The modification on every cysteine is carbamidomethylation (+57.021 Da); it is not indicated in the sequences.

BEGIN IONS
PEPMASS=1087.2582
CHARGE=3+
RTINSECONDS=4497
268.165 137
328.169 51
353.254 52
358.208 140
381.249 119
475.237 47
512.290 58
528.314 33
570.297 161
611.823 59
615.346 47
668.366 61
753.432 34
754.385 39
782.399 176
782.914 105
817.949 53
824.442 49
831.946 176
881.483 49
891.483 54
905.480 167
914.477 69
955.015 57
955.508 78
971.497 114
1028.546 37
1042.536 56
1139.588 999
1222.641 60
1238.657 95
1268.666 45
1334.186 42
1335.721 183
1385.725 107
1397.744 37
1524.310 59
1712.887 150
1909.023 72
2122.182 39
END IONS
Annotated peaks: 358.208 [y3 +PNK] | 528.314 [y5 +GL] | 615.346 [y6 +S] | 914.477 [y9 +PMA] | 971.497 [y10 +G] | 1042.536 [y11 +A] | 1139.588 [y12 +P] | 570.297 [y12++] | 1238.657 [y13 +V] | 1385.725 [y14 +F] | 1712.887 [y17 +PMV] | 1268.666 [y25++] | 1334.186 [y26++ +M] | 1524.310 [y30++] | 668.366 [y7-H2O] | 268.165 [internal PGL] | 328.169 [internal PMV] | 381.249 [internal PGLL] | 475.237 [internal PMVF] | 512.290 [internal PGLLM]
Match: IVPGLLMGALQFGHLPMVFVPAGPMASGLPNK
Est. probability: 0.90
PTMs: none
Theoretical neutral mass: 3258.7484 Da
Explained intensity: 62%
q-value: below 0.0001
Neutral mass: 3258.753 Da
Order taken from the database: I1-V2, P3-L6, G8-L15, P16-V18, P24-A26, G28-L29, P30-K32

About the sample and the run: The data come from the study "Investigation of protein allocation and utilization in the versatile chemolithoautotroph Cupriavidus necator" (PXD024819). The origin of the sample is Cupriavidus necator H16. Sample conditions: strain: H16 (DSM 428); genome: GCA_000009285.2; material: whole cells; setting: chemostat steady state; medium: minimal medium, ammonium limitation (fructose carbon source); dilution rate: 0.25 per hour. Proteolytic enzyme: trypsin. MS instrument: Q Exactive HF | fragmentation: HCD.